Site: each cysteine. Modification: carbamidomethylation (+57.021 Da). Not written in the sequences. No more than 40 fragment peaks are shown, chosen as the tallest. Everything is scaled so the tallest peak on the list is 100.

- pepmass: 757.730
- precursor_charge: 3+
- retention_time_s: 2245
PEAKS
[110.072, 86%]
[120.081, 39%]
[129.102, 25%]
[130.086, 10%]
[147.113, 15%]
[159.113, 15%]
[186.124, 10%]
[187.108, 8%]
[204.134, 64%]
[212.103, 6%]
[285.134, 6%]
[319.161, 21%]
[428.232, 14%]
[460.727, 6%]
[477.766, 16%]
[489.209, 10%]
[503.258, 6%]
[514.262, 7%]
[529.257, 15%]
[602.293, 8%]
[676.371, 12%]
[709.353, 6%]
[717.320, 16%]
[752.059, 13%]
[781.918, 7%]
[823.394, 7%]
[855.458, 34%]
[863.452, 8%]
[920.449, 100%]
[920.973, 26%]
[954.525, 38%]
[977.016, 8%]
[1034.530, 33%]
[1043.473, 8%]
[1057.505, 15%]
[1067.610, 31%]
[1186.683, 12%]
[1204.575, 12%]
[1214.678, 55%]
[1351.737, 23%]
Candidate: RDLEIEVVLFHPNYNIN[Deamidated]GK (prob. 99%)
Modified residues: deamidation on N17
Monoisotopic mass: 2270.1695 Da
Bonds covered: 12 of 18
Protein's organism: Homo sapiens
Peak identities:
| m/z | ion |
|---|---|
| 110.07 | immonium H |
| 120.08 | immonium F |
| 129.10 | y1-H2O |
| 130.09 | y1-NH3 |
| 147.11 | y1 |
| 186.12 | y2-H2O |
| 187.11 | y2-NH3 |
| 204.13 | y2 |
| 212.10 | PN internal |
| 285.13 | FH internal |
| 319.16 | y3 |
| 428.23 | b7++ |
| 460.73 | y8++ |
| 477.77 | b8++ |
| 489.21 | PNYN internal |
| 514.26 | b4 |
| 529.26 | y9++ |
| 602.29 | PNYNI internal |
| 676.37 | b11++ |
| 709.35 | y6 |
| 717.32 | PNYNIN[Deamidated] internal |
| 752.06 | precursor-NH3+++ |
| 781.92 | b13++ |
| 823.39 | y7 |
| 855.46 | b7 |
| 863.45 | b14++ |
| 920.45 | y8 |
| 954.53 | b8 |
| 977.02 | b16++ |
| 1034.53 | b17++ |
| 1057.51 | y9 |
| 1067.61 | b9 |
| 1186.68 | a10 |
| 1204.58 | y10 |
| 1214.68 | b10 |
| 1351.74 | b11 |

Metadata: The origin of the sample is Homo sapiens. Conditions of this sample: material: blood plasma. Protein digestion was performed with trypsin. The data were collected using HCD fragmentation.